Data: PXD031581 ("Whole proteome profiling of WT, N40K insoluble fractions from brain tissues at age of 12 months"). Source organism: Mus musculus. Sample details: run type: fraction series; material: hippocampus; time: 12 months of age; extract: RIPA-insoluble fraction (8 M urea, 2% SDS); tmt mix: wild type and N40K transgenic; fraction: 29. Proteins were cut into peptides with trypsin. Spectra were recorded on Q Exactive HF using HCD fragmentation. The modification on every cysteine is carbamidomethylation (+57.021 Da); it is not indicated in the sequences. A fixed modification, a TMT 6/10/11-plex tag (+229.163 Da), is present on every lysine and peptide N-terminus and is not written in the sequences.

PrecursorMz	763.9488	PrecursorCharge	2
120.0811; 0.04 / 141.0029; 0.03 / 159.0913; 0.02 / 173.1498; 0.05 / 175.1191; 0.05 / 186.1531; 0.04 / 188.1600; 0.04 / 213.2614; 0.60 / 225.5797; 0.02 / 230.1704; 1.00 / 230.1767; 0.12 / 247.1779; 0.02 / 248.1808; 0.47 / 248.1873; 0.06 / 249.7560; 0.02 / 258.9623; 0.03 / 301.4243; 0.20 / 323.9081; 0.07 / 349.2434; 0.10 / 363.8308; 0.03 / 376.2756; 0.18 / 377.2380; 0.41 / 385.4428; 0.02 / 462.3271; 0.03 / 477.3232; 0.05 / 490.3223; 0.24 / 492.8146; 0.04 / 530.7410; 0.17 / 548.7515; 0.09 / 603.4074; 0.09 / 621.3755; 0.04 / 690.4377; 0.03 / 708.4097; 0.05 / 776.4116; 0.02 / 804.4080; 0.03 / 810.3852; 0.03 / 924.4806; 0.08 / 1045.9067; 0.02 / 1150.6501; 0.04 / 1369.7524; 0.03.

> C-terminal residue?
The residue is lysine (K).

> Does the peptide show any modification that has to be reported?
Nope.

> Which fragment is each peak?
* 376.28 = y1
* 477.32 = y2
* 621.38 = y4
* 708.41 = y5
* 924.48 = y7
* 1150.65 = y9
* 377.24 = b1
* 490.32 = b2
* 603.41 = b3
* 690.44 = b4
* 349.24 = a1
* 462.33 = a2
* 120.08 = imm. F
* 230.17 = intact tag

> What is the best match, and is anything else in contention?
FLLSESGSTK, probability 99%

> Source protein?
Hexokinase HKDC1 (Hkdc1, Q91W97), residues 442 to 451.

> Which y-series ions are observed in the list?
y1, y2, y4, y5, y7 and y9.

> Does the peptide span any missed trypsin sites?
No site was missed.